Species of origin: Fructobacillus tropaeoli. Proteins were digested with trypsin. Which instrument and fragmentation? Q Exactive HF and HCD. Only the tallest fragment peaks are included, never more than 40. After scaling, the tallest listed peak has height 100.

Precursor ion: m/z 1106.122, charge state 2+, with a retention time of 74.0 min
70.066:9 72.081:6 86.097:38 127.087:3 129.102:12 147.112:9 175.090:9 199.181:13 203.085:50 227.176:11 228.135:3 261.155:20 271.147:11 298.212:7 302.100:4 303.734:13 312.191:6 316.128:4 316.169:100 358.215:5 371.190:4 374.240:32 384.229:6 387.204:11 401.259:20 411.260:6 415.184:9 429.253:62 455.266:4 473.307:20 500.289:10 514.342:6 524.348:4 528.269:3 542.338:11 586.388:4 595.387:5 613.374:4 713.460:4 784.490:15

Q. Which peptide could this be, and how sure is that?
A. AMLIIADDITGEALPTLVLNK
Assignment confidence: confident
Competing matches: none found

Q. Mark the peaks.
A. 316.169 b3; 429.253 b4; 203.085 b2; 86.097 immonium L/I; 374.240 y3; 473.307 y4; 401.259 a4; 261.155 y2; 784.490 y7; 199.181 LI-CO internal; 129.102 y1-H2O; 542.338 b5; 227.176 LI internal; 147.112 y1; 175.090 a2; 415.184 IADD internal; 70.066 immonium P; 298.212 IIA internal; 72.081 immonium V; 312.191 LPT internal; 411.260 PTLV internal; 514.342 a5; 358.215 MLI internal; 586.388 y5; 302.100 ADD internal; 613.374 b6; 371.190 GEAL internal; 228.135 LN internal

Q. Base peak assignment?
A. m/z 316.169 is labelled b3, which refers to the first 3 residues (AML), charge 1+.